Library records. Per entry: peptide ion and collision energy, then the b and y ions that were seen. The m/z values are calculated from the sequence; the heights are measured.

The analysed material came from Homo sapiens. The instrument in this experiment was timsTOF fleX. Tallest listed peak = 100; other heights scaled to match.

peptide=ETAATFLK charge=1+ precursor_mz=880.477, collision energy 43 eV
302.135  39% b3+
407.265  96% y3+
508.313  51% y4+
579.350  82% y5+
621.288  95% b6+
751.435  100% y7+

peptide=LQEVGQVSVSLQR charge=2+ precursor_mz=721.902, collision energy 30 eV
242.150  100% b2+
371.193  44% b3+
470.261  100% b4+
503.294  71% y4+
602.362  41% y5+
655.341  19% b6+
689.394  47% y6+
754.409  9% b7+
916.521  28% y8+
940.510  72% b9+
973.543  10% y9+

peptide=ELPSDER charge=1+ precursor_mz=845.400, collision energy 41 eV
340.187  86% b3+
427.219  92% b4+
506.221  100% y4+
603.273  47% y5+
716.357  20% y6+

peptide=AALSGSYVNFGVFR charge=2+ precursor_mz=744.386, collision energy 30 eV
256.166  100% b3+
421.256  52% y3+
478.277  67% y4+
487.251  47% b6+
625.346  62% y5+
650.314  30% b7+
739.389  71% y6+
749.383  27% b8+
838.457  93% y7+
863.426  36% b9+
1001.520  25% y8+
1088.552  79% y9+
1145.574  48% y10+
1166.584  20% b12+
1232.606  49% y11+

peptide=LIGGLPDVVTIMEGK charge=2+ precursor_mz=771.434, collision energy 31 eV
341.218  96% b4+
464.217  55% y4+
864.519  35% b9+
876.486  100% y8+
1088.566  85% y10+
1315.693  17% y13+
1428.777  31% y14+

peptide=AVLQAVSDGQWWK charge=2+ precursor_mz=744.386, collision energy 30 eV
412.255  41% b4+
483.293  35% b5+
519.271  52% y3+
582.361  41% b6+
669.393  44% b7+
704.352  38% y5+
819.378  49% y6+
841.441  59% b9+
906.410  100% y7+
969.500  19% b10+
1005.479  25% y8+
1076.516  32% y9+
1155.579  34% b11+
1204.575  22% y10+
1317.659  30% y11+

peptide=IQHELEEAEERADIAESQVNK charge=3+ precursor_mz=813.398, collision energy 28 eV
242.150  87% b2+
360.224  66% y3+
508.251  99% b4+
575.315  36% y5+
621.336  74% b5+
775.394  64% y7+
832.400  23% b14++
965.971  57% y17++
1030.493  71% y18++
1089.519  47% b19++
1099.022  100% y19++
1688.809  9% y15+

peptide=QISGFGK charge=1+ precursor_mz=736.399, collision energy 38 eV
351.203  26% y3+
408.224  40% y4+
495.256  60% y5+
590.293  100% b6+
608.340  53% y6+

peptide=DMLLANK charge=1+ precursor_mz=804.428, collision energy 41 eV
261.156  85% y2+
332.193  64% y3+
360.159  55% b3+
445.277  49% y4+
473.243  64% b4+
544.280  52% b5+
558.361  100% y5+
658.323  59% b6+
689.401  48% y6+

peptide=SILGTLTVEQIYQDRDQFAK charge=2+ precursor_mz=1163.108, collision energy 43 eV
493.277  100% y4+
764.405  47% y6+
1170.554  47% y9+
1411.696  49% y11+
1540.739  14% y12+

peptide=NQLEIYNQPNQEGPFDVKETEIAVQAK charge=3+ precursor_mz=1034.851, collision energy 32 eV
485.235  100% b4+
598.320  50% b5+
875.426  7% b7+
1003.484  17% b8+
1114.563  48% y20++
1171.585  41% y21++
1342.639  19% b11+

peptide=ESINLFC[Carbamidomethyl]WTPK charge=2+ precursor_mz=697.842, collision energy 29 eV
345.213  86% y3+
557.293  59% b5+
691.323  100% y5+
838.392  46% y6+
951.476  35% y7+
1065.519  41% y8+